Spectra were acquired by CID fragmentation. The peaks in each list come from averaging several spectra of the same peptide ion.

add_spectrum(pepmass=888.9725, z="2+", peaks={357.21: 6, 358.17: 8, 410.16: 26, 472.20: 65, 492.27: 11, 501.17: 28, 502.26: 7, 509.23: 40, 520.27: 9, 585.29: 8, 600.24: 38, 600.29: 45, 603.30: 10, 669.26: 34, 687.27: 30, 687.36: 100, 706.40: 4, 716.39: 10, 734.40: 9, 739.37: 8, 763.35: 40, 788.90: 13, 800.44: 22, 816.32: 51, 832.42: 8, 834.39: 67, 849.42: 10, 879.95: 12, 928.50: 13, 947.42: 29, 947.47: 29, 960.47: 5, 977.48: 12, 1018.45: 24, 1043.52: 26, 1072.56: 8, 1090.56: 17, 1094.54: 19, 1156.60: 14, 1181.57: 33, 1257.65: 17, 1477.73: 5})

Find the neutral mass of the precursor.
First m/z − 1.00728, then × 2: 1775.930 Da.

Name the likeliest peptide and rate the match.
LSVGYTLDQIPNDITK
Conf.: 0.99

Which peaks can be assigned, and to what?
687.36 is y6; 800.44 is y7 +I; 928.50 is y8 +Q; 1043.52 is y9 +D; 1156.60 is y10 +L; 1257.65 is y11 +T; 1477.73 is y13 +GY; 739.37 is y13²⁺; 788.90 is y14²⁺ +V; 832.42 is y15²⁺ +S; 357.21 is b4; 520.27 is b5 +Y; 734.40 is b7 +TL; 849.42 is b8 +D; 977.48 is b9 +Q; 1090.56 is b10 +I; 502.26 is b5-H2O; 603.30 is b6-H2O; 716.39 is b7-H2O; 1072.56 is b10-H2O; 492.27 is a5; 706.40 is a7; 879.95 is p-H2O²⁺